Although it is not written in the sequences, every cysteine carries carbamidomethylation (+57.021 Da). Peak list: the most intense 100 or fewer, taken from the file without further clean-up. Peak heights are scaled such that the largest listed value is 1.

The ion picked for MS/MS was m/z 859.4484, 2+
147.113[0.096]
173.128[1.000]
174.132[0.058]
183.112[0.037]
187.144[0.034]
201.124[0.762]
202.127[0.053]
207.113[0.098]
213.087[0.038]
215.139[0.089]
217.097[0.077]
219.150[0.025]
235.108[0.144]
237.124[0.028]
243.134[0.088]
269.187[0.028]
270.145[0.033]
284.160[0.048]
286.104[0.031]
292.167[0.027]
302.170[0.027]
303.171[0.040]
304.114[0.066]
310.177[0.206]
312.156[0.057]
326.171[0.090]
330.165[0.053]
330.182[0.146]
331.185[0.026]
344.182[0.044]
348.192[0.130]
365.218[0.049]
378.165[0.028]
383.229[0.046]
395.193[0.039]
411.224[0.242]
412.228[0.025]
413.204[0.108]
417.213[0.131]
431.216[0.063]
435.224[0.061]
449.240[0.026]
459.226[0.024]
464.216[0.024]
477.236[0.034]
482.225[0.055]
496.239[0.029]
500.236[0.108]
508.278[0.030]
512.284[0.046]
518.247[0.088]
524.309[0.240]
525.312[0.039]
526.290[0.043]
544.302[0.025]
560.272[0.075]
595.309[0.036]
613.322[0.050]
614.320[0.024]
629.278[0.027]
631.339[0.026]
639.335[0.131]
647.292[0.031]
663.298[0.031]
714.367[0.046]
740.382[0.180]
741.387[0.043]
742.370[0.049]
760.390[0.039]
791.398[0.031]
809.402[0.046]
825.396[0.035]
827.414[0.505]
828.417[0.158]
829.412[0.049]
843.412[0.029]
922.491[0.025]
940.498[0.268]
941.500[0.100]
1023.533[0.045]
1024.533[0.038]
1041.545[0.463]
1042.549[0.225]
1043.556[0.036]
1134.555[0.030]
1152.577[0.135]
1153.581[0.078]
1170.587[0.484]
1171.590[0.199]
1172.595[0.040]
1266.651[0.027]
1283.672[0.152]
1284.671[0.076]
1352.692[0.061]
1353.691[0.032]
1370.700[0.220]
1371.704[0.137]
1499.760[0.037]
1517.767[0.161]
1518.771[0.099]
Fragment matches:
y1: 147.113
y2: 310.177
y3: 411.224
y4: 524.309
y5: 639.335
y6: 740.382
y7: 827.414
y8: 940.498
y9: 1041.545
y10: 1170.587
y11: 1283.672
y12: 1370.700
y13: 1517.767
b2: 201.124
b3: 348.192
b4: 435.224
y2-H2O: 292.167
y7-H2O: 809.402
y8-H2O: 922.491
y9-H2O: 1023.533
y10-H2O: 1152.577
y11-NH3: 1266.651
y12-H2O: 1352.692
y13-H2O: 1499.760
b2-H2O: 183.112
b3-H2O: 330.182
b4-H2O: 417.213
b7-H2O: 760.390
a2: 173.128
internal TL-CO: 187.144
internal FS-CO: 207.113
internal TL: 215.139
internal FS-H2O: 217.097
internal FS: 235.108
internal LE: 243.134
internal TLS-H2O: 284.160
internal STD-H2O: 286.104
internal TLS: 302.170
internal STD: 304.114
internal SLE-H2O: 312.156
internal LET-H2O: 326.171
internal SLE: 330.165
internal LET: 344.182
internal SLET: 431.216
internal FSLE: 477.236
a2 isotope: 174.132
b2 isotope: 202.127
b3-H2O isotope: 331.185
y3 isotope: 412.228
y4 isotope: 525.312
y6 isotope: 741.387
y7 isotope: 828.417
y8 isotope: 941.500
y9-H2O isotope: 1024.533
y9 isotope: 1042.549
y9 2nd isotope: 1043.556
y10-H2O isotope: 1153.581
y10 isotope: 1171.590
y10 2nd isotope: 1172.595
y11 isotope: 1284.671
y12-H2O isotope: 1353.691
y12 isotope: 1371.704
y13 isotope: 1518.771
Peptide: TVFSLETLSTDLTYK
Estimated probability: 99%
PTMs: none
Calculated mass: 1716.8822 Da
Explained intensity: 85%
Cleavages seen: 13 of 14
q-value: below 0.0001
Protein: Two component regulator three Y domain protein (Fjoh_0602, A5FMD2)
Species: Flavobacterium johnsoniae
Observed mass: 1716.882 Da
Order not shown by the fragments: T1-V2

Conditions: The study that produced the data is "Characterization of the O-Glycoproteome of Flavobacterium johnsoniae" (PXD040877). The sample was prepared from Flavobacterium johnsoniae UW101. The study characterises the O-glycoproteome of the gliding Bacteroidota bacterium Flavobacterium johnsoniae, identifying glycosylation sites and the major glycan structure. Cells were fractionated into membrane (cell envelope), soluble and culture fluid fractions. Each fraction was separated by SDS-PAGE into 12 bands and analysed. Sample conditions: strain: UW101; extract: SDS-PAGE gel bands, trypsin digest. Protein digestion was performed with trypsin. MS used: Orbitrap Fusion Lumos.